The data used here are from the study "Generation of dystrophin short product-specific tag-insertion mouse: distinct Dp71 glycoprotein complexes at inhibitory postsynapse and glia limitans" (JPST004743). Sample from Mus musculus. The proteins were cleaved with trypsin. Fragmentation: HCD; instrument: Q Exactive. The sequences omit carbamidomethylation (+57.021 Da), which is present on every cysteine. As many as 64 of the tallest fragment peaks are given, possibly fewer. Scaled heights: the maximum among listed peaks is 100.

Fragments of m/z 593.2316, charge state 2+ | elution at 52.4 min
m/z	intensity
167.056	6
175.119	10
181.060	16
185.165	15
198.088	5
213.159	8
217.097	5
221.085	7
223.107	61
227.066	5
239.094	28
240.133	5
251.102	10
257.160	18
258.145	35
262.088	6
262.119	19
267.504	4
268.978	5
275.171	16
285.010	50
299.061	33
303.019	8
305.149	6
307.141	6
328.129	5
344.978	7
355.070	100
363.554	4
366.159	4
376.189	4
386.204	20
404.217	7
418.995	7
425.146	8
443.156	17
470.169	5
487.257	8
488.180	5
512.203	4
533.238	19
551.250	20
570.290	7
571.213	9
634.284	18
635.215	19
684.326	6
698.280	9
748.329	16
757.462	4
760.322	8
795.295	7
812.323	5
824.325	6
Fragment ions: y2+ (275.171); y3+ (404.217); y4+ (551.250); y5+ (698.280); y6+ (812.323); b2+ (227.066); b4+ (488.180); b5+ (635.215); y2-H2O+ (257.160); y2-NH3+ (258.145); y3-H2O+ (386.204); y4-H2O+ (533.238); y5-CH4SO+ (634.284); y6-CH4SO+ (748.329); y6-NH3+ (795.295); b4-H2O+ (470.169); b5-CH4SO+ (571.213)
Possible peptides:
#1 [Gln->pyro-Glu]-QDFNM[Oxidation]M[Oxidation]EQK 0.99
Mods: cyclisation to pyroglutamate on the N-terminus, oxidation on M5 and oxidation on M6
Calculated mass: 1184.4478 Da
Intensity explained: 31%
Backbone bonds with an ion: 6 of 8
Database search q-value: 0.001
Source protein: Alpha-adducin (Add1, Q9QYC0)
Observed mass: 1184.449 Da